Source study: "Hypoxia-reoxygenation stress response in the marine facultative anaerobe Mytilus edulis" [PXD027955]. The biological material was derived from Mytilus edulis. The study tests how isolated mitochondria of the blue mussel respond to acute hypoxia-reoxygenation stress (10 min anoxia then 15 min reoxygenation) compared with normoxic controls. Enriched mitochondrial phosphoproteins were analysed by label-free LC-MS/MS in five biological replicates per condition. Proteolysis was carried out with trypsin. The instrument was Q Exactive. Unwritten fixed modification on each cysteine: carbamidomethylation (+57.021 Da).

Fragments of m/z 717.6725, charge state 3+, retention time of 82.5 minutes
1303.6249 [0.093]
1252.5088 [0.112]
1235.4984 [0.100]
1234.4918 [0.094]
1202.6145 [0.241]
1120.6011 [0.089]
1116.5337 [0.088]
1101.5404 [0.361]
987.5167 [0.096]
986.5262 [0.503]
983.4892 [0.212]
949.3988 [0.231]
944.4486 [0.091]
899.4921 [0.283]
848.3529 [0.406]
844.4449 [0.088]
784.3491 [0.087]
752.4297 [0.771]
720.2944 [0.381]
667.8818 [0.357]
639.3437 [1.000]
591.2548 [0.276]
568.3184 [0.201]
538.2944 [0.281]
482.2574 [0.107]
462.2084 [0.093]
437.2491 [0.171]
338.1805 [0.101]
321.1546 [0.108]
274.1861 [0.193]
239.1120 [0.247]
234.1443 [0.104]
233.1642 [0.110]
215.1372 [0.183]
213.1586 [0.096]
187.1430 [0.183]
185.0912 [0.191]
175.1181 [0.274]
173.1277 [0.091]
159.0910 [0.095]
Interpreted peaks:
ion	m/z
y1	175.1181
y2	338.1805
y3	437.2491
y4	538.2944
y5	639.3437
y6	752.4297
y7	899.4921
y8	986.5262
y9	1101.5404
b4	462.2084
b5	591.2548
b6	720.2944
b7	848.3529
b8	949.3988
b11	1252.5088
y2-NH3	321.1546
b7-CH4SO	784.3491
b11-H2O	1234.4918
int. LT-CO	187.1430
int. LT	215.1372
b11-H2O M+1	1235.4984
Proposed peptides:
#1 RGTM[+15.9949]EEQTTDSFLTTVYR (99%)
Modified residues: oxidation on M4
Calculated mass: 2149.9950 Da
Precursor error: +0.3 ppm
Share of listed intensity explained: 68%
Backbone bonds with an ion: 14 of 17
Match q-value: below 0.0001
Protein: CTNND2 (MEDL_69376, A0A8S3VNP9)
Residues: 187-204
Organism: Mytilus edulis
Residues whose order the peaks leave open: R1-M4